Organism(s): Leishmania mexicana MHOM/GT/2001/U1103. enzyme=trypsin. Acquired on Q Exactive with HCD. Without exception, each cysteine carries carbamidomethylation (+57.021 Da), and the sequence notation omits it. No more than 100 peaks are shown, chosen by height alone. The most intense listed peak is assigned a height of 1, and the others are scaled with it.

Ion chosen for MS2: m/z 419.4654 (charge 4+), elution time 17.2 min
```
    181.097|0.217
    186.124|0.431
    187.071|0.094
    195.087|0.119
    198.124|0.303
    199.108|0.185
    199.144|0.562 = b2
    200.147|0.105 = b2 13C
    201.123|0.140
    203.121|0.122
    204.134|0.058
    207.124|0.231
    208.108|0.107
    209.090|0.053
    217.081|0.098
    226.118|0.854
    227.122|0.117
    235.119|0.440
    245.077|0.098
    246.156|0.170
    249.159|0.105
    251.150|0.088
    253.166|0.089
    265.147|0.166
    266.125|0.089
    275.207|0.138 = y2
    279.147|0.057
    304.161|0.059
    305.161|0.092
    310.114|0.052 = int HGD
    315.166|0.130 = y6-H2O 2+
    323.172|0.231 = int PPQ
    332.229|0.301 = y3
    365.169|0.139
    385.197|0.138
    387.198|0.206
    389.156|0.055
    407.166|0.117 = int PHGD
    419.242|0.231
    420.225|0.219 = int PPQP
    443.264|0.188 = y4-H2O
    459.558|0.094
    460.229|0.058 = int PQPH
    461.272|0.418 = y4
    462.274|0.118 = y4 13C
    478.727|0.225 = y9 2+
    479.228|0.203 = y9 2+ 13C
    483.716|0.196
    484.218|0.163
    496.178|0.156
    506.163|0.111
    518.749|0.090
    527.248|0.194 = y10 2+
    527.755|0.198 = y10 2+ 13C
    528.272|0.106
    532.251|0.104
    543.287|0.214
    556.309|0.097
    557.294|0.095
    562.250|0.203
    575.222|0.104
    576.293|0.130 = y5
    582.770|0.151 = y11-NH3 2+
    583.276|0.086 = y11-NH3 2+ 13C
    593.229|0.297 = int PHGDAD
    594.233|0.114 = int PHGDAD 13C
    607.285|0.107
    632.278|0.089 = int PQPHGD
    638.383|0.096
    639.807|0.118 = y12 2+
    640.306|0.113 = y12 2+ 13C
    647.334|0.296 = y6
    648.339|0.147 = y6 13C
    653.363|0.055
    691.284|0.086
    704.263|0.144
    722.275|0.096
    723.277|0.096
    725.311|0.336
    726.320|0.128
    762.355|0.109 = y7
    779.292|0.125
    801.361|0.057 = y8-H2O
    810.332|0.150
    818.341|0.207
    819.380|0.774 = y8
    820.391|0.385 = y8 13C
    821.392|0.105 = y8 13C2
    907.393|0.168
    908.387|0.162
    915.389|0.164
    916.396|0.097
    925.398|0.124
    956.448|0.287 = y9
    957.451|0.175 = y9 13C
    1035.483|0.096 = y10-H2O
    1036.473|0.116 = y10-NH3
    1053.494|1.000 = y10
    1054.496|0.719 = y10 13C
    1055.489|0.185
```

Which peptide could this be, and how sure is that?
VVTPPQPHGDADEGKK 99%

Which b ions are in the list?
b2.

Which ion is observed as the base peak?
Peak m/z 1053.494 -> y10: the last 10 residues (PHGDADEGKK), charge 1+.